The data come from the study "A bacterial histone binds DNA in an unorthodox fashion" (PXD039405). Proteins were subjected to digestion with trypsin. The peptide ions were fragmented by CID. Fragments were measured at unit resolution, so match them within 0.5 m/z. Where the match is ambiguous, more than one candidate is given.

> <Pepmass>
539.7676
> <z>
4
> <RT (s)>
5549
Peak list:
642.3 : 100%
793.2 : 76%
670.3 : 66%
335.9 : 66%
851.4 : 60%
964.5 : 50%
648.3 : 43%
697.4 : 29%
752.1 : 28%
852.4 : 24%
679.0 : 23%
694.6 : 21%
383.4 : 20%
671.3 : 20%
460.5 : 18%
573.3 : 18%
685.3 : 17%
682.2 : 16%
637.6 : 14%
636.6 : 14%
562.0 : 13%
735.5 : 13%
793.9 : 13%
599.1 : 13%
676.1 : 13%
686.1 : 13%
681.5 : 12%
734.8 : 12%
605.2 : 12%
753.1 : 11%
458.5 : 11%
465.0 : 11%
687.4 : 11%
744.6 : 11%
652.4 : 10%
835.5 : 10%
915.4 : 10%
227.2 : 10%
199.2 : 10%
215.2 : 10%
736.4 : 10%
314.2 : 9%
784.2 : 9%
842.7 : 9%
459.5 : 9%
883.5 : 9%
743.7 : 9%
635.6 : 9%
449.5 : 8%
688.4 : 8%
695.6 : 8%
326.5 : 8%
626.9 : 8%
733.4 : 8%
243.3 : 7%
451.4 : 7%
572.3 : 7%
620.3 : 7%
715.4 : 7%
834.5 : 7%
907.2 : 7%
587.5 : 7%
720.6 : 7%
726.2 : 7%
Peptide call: LTEEVPGFHFETVPSSSHR (99%)
Chemical formula: C96H142N26O31
Calculated mass: 2155.0334 Da
Precursor error: +3.6 ppm
Bonds covered: 10 of 18
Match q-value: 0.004
From protein: Hydrolase (B9G79_02085, A0A1Z3ND29)
Protein positions: 214-232
Marked peaks: y5 (573.3), y6 +P (670.3), y6²⁺ (335.9), y11²⁺ (642.3), y13²⁺ +GF (744.6), y14²⁺ +P (793.2), y15²⁺ +V (842.7), y16²⁺ +E (907.2), y16³⁺ (605.2), y17³⁺ +E (648.3), b2 +LT (215.2), b5 +EEV (572.3), b7 +PG (726.2), b12²⁺ (694.6), y6 isotope (671.3)